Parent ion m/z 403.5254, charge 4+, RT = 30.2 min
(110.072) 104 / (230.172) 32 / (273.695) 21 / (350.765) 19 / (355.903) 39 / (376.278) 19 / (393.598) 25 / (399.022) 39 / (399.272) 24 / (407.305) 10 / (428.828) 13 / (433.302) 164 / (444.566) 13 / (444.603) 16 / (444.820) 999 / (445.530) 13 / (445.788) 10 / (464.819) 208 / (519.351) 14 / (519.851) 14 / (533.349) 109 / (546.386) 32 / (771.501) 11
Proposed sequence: [+229.1629]-LK[+229.1629]LDHLGK[+229.1629] 0.99
Modified residues: a TMT 6/10/11-plex tag on the N-terminus, a TMT 6/10/11-plex tag on K2 and a TMT 6/10/11-plex tag on K8
Monoisotopic mass: 1610.0488 Da
Mass error: +14.7 ppm
Explained intensity: 43%
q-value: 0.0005
Measured neutral mass: 1610.072 Da
Interpreted peaks: 376.278: y1, 433.302: y2, 546.386: y3, 273.695: y3 2+, 350.765: b2 2+, 407.305: b3 2+, 464.819: b4 2+, 533.349: b5 2+, 355.903: b5 3+, 393.598: b6 3+, 399.022: parent-H2O 4+, 110.072: Imm-H, 230.172: intact tag, 399.272: parent-H2O 4+ 13C

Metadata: Enzyme: trypsin. Ion dissociation was performed by HCD.